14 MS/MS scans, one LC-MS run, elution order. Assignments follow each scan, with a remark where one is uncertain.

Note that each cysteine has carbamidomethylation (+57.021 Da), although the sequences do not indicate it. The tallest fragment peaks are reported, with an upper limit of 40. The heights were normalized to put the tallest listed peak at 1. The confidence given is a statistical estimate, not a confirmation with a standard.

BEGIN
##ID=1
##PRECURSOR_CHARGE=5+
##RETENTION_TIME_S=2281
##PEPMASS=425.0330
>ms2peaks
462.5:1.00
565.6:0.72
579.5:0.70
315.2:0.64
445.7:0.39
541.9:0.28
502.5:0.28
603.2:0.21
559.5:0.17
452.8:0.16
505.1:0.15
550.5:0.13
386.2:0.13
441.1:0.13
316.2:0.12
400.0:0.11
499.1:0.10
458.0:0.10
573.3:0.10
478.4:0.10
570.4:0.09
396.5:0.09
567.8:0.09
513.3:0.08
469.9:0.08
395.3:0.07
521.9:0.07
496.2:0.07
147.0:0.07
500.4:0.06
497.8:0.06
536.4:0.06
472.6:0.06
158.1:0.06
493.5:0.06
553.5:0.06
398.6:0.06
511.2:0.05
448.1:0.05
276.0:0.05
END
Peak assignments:
147.0,y1
315.2,y3
158.1,y3(2+)
386.2,y4
276.0,b2
579.5,b14(3+)
603.2,b15(3+)
499.1,y5 or b12(3+)
541.9,y10(2+) or b13(3+)
Leading candidate: DCSVQRRHQKVVEIAPAK (prob. 0.90)

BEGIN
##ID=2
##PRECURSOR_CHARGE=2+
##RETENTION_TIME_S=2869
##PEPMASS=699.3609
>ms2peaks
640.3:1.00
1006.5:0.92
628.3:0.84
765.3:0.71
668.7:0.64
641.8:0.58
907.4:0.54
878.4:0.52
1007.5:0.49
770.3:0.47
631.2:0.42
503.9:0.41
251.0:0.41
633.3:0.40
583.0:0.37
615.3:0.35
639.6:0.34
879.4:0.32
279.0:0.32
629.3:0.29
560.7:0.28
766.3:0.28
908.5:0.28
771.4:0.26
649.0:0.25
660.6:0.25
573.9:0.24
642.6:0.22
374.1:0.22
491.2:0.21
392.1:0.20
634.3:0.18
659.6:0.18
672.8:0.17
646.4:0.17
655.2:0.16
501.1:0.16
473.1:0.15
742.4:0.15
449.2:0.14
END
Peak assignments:
491.2,y5
628.3,y6
765.3,y7
878.4,y8
1006.5,y9
641.8,y11(2+)
279.0,b2
633.3,b5
770.3,b6
907.4,b7
583.0,b10(2+)
473.1,y5-H2O
615.3,b5-H2O
251.0,a2
742.4,a6
374.1,b3-H2O or y4-H2O
392.1,y4 or b3
503.9,y9(2+) or b8(2+)
629.3,y6 iso1
634.3,b5 iso1
766.3,y7 iso1
771.4,b6 iso1
879.4,y8 iso1
908.5,b7 iso1
1007.5,y9 iso1
Leading candidate: DYIKLHHVGTNT (prob. 0.99)

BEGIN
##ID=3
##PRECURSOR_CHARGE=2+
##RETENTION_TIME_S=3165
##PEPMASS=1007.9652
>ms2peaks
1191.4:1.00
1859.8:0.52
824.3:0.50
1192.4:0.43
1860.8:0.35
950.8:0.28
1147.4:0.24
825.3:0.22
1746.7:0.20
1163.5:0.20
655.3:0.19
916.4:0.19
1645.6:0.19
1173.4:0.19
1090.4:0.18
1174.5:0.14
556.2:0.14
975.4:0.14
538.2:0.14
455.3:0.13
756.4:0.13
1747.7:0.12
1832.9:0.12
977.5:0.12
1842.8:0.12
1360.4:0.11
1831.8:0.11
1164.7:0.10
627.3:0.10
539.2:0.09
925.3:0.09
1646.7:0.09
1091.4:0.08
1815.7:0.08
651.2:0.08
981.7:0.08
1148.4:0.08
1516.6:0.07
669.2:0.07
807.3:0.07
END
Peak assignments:
824.3,y7
925.3,y8
1360.4,y12
556.2,b5
655.3,b6
756.4,b7
916.4,b8
1090.4,b10
1191.4,b11
1516.6,b14
1645.6,b15
1746.7,b16
1859.8,b17
807.3,y7-NH3
538.2,b5-H2O
1173.4,b11-H2O
1842.8,b17-NH3
627.3,a6
975.4,a9
1163.5,a11
1831.8,a17
825.3,y7 iso1
1091.4,b10 iso1
1192.4,b11 iso1
1646.7,b15 iso1
1747.7,b16 iso1
1860.8,b17 iso1
Leading candidate: DVARNVTCSSTPNNETIH (prob. 0.99)

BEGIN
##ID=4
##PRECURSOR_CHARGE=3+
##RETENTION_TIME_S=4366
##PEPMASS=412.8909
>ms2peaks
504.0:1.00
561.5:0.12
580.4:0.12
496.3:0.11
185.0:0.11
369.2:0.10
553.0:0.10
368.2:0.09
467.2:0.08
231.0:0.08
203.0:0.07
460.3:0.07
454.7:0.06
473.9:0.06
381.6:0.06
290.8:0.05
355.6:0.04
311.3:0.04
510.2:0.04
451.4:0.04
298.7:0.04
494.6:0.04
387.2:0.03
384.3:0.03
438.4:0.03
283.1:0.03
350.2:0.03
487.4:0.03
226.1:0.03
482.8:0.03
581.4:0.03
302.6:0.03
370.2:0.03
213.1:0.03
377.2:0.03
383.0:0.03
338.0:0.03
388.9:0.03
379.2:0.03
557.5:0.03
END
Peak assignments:
368.2,y3
467.2,y4
580.4,y5
504.0,y9(2+)
561.5,y10(2+)
231.0,b2
203.0,a2
369.2,b10(3+) or y10-NH3(3+)
581.4,y5 iso1
Leading candidate: DDSNPKLVVHL (prob. 0.99)

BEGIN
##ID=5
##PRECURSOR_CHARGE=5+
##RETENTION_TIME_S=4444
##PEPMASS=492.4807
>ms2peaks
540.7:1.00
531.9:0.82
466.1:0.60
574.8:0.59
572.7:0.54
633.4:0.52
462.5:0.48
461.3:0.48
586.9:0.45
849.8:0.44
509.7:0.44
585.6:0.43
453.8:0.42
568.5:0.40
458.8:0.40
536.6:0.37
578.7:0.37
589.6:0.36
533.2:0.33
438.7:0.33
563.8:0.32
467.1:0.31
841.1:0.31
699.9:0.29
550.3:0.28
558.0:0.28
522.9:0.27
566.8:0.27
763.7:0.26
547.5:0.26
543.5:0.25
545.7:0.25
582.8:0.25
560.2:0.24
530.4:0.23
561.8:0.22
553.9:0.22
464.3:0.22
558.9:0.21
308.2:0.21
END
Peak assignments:
461.3,y5
633.4,y7
530.4,y16(3+)
550.3,b10(2+)
699.9,b13(2+)
763.7,b14(2+)
533.2,b15(3+)
849.8,b16(2+)
566.8,b16(3+)
Leading candidate: DGKIRSTIARGIEQATKTASGLGK (prob. 0.90)

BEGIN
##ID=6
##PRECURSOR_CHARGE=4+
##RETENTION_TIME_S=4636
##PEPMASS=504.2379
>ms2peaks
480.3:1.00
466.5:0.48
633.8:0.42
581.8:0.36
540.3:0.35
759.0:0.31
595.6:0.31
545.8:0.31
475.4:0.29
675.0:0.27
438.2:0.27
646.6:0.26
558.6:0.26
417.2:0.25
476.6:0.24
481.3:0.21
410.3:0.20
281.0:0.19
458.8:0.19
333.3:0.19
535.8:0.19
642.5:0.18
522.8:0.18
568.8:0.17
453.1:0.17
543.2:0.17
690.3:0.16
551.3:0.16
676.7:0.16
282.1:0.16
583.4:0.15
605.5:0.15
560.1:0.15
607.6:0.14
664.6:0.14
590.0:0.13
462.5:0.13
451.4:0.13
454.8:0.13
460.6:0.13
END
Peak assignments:
333.3,y3
480.3,y4
633.8,y16(3+)
540.3,b9(2+)
646.6,b11(2+)
675.0,b12(2+)
759.0,b13-H2O(2+)
481.3,y4 iso1
Leading candidate: DKENKESFTPDGWFRTG (prob. 0.90)

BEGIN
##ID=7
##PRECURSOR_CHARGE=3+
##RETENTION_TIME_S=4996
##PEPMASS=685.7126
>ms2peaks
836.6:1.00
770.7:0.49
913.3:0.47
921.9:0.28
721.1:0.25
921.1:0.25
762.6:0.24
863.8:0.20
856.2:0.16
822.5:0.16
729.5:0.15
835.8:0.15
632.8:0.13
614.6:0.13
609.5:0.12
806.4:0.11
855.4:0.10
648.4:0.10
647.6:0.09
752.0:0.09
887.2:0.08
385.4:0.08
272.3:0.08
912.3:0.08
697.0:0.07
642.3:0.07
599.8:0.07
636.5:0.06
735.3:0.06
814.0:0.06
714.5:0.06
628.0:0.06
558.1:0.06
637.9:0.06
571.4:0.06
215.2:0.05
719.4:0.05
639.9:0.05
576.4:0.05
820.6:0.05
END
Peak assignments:
762.6,y14(2+)
835.8,y15(2+)
921.1,y17(2+)
614.6,y17(3+)
647.6,y18(3+)
215.2,b2
272.3,b3
385.4,b4
637.9,b12(2+)
863.8,b16(2+)
913.3,b17(2+)
Leading candidate: DVGIFSVNKENASKVHVVL (prob. 0.90)

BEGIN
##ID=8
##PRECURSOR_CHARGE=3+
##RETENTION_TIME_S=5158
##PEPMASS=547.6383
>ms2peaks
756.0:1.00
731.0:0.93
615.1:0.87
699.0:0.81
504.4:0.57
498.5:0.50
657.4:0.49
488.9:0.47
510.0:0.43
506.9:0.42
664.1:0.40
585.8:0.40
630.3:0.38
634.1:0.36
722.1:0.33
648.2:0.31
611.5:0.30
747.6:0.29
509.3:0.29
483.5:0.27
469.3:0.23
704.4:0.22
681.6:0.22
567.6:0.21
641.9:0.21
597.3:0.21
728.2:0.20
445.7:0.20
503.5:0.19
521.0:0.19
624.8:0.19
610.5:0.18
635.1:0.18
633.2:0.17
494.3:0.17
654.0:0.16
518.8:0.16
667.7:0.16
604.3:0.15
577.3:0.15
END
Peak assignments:
469.3,y8(2+)
664.1,y11(2+)
728.2,y12(2+)
704.4,b6
521.0,b9(2+)
577.3,b10(2+)
634.1,b11(2+)
Leading candidate: DAKFLEAHKILENL (prob. 0.90)

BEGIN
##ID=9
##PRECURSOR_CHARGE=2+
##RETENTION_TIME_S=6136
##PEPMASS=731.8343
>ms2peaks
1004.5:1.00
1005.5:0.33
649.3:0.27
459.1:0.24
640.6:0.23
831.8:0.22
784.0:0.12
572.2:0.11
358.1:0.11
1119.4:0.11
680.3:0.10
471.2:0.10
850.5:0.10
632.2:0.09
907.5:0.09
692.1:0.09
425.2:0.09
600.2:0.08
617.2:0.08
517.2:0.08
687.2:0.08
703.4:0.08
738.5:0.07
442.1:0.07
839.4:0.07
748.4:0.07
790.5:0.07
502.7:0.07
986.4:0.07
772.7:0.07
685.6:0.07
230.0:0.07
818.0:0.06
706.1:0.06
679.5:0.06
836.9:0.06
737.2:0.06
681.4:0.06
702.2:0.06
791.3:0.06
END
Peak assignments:
517.2,y4
680.3,y5
737.2,y6
850.5,y7
907.5,y8
1004.5,y9
502.7,y9(2+)
1119.4,y10
617.2,y11(2+)
230.0,b2
459.1,b4
649.3,b12(2+)
986.4,y9-H2O
442.1,b4-NH3
1005.5,y9 iso1
Leading candidate: DNNDPGLGYHLTF (prob. 0.99)

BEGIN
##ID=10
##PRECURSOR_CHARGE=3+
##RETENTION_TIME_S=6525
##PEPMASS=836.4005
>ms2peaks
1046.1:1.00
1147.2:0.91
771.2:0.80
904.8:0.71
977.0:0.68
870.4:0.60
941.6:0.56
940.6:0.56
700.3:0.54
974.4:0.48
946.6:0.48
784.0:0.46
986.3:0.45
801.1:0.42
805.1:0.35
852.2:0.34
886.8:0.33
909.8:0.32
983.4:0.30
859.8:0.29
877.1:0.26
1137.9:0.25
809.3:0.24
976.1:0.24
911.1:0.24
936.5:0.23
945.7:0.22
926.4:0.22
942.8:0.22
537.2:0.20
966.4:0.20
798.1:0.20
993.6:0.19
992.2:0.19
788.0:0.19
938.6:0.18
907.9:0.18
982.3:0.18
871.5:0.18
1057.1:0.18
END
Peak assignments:
537.2,y5
700.3,y6
870.4,y8
941.6,y9
1046.1,y20(2+)
1147.2,y22(2+)
798.1,y23(3+)
784.0,b15(2+)
904.8,b18(2+)
986.3,b19(2+)
1137.9,b21(2+) or y22-H2O(2+)
871.5,y8 iso1
Leading candidate: DVSDPDGTFHPAVEVAGIYFRSGA (prob. 0.90)

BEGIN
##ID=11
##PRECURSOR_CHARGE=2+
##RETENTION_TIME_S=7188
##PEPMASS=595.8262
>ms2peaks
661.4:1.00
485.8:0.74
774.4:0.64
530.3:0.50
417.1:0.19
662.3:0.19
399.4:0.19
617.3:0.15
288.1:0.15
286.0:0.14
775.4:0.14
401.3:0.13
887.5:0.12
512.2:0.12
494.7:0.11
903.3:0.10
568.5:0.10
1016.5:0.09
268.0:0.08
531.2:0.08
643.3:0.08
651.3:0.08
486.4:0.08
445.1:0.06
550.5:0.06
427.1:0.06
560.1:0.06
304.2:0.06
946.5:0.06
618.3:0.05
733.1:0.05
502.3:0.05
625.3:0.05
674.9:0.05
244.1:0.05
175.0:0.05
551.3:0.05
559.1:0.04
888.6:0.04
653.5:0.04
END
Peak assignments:
175.0,y2
401.3,y4
530.3,y5
661.4,b7
903.3,b9
1016.5,b10
512.2,y5-H2O
625.3,y6-H2O
288.1,y3 or b3-H2O
662.3,b7 iso1
Leading candidate: ASFGNAIELIVG (prob. 0.60); or DVSM[Oxidation]VLELLR (prob. 0.30)

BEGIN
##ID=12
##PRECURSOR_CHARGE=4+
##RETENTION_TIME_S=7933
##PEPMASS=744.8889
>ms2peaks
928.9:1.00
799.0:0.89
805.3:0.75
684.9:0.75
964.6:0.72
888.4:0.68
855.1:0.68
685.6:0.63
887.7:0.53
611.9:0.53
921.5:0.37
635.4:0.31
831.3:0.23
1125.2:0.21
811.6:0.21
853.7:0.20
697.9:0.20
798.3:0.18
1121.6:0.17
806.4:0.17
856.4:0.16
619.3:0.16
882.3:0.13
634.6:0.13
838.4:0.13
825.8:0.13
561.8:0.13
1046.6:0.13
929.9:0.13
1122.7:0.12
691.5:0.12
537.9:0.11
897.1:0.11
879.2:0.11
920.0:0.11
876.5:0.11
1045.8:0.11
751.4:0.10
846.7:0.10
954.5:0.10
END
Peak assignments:
537.9,y9(2+)
684.9,y11(2+)
798.3,y13(2+)
855.1,y14(2+)
928.9,y15(2+)
1045.8,y17(2+)
811.6,y20(3+)
1121.6,b11
691.5,b13(2+)
805.3,b15(2+)
1125.2,b20(2+)
825.8,b22(3+)
1122.7,b11 iso1
Leading candidate: DTVTAGKDVYAFLNLFFAKFPQYAHL (prob. 0.90)

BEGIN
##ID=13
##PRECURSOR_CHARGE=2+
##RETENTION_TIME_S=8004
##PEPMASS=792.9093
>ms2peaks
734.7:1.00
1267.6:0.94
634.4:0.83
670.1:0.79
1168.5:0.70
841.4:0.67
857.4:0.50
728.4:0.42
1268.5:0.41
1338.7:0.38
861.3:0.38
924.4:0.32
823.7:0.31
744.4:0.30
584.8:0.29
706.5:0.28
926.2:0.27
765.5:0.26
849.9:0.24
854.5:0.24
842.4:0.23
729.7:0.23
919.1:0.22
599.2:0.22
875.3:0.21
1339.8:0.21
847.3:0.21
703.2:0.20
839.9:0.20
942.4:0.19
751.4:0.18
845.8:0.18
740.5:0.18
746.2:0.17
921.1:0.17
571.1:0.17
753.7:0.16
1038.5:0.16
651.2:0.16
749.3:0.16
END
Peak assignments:
744.4,y7
857.4,y8
599.2,b5
728.4,b6
841.4,b7
1168.5,b10
1267.6,b11
1338.7,b12
842.4,b7 iso1
1268.5,b11 iso1
1339.8,b12 iso1
Leading candidate: DILQEEINNVVAEV (prob. 0.90)

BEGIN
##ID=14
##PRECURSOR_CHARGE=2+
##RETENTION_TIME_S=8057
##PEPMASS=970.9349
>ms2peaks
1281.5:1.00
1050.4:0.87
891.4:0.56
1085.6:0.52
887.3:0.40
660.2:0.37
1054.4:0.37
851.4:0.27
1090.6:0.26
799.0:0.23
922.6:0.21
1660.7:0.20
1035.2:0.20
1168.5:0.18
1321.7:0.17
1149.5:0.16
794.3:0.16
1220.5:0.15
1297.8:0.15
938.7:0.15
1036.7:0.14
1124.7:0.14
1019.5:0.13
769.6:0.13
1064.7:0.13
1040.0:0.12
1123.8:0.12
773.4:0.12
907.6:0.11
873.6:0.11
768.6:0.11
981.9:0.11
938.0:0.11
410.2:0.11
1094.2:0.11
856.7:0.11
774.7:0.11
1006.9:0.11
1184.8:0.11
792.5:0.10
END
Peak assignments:
410.2,y3
660.2,y5
773.4,y6
887.3,y7
1050.4,y8
1149.5,y9
1220.5,y10
1321.7,y11
792.5,b7
891.4,b8
1054.4,b9
1168.5,b10
1281.5,b11
1660.7,b14
Leading candidate: DFPLFTAVYNISYEDM[Oxidation] (prob. 0.99)

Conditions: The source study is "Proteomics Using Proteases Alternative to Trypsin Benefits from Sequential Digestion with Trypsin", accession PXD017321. The sample derives from Schizosaccharomyces pombe OY26. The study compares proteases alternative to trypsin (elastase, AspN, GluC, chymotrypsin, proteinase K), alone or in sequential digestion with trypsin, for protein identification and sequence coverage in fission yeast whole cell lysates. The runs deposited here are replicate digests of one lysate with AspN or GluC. The sample: strain: oy26; material: whole cell lysate; extract: in-gel digest with AspN. For digestion, Asp-N was used. MS2 spectra: CID, acquired on LTQ Orbitrap Elite. The fragment scans are low resolution (about ±0.5 m/z).